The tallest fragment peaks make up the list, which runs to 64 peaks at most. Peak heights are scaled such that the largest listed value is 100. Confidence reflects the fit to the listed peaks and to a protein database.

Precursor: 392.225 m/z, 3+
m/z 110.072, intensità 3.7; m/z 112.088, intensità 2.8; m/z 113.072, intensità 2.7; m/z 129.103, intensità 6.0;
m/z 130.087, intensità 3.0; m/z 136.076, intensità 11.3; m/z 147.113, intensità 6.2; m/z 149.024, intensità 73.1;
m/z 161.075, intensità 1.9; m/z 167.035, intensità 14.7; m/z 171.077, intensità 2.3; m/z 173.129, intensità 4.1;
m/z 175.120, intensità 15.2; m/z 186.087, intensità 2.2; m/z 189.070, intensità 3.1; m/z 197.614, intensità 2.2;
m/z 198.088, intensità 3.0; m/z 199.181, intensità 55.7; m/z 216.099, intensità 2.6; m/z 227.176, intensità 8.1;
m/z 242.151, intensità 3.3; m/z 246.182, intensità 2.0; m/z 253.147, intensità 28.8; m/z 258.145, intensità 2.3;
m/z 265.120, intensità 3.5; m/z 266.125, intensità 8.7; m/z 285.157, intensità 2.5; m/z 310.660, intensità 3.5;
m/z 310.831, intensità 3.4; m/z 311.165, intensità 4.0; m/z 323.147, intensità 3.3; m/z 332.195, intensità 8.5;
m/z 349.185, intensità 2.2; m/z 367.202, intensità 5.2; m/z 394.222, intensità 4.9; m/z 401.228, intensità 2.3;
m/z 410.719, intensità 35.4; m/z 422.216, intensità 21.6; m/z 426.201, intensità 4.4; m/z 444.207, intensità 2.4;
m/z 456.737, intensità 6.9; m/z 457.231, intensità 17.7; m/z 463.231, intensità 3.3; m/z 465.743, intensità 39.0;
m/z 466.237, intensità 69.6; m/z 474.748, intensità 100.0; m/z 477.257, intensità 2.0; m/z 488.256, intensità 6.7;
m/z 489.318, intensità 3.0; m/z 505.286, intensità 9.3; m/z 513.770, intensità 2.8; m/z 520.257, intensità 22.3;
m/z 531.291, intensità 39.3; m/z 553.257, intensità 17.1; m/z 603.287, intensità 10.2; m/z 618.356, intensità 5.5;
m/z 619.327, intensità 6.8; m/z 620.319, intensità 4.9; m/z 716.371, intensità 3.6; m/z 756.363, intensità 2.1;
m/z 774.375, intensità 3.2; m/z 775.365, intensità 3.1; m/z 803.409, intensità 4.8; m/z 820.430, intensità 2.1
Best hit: LIQSLDSSRR [high]
Mods: none | Molecular formula: C48H87N17O17 | Intensity explained: 60% | Bond coverage: 7 of 9 | Order taken from the database: S7-R9
Fragment ions: y(1) +R (175.12), y(4) +SSR (505.29), y(4)++ (253.15), y(5) +D (620.32), y(5)++ (310.66), y(6)++ +L (367.20), y(7) +S (820.43), y(7)++ (410.72), y(8)++ +Q (474.75), y(9)++ +I (531.29), b(2) +LI (227.18), y(3)-NH3 (401.23), y(4)-NH3 (488.26), y(5)-NH3 (603.29), y(6)-NH3 (716.37), y(7)-NH3 (803.41), y(8)-H2O++ (465.74), y(8)-NH3++ (466.24), a(2) (199.18), int QS-H2O (198.09), int QS (216.10), int IQ (242.15), int QSLD (444.21), imm R-NH3 (112.09)

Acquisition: Taxonomy: Homo sapiens. The fragmentation method was HCD.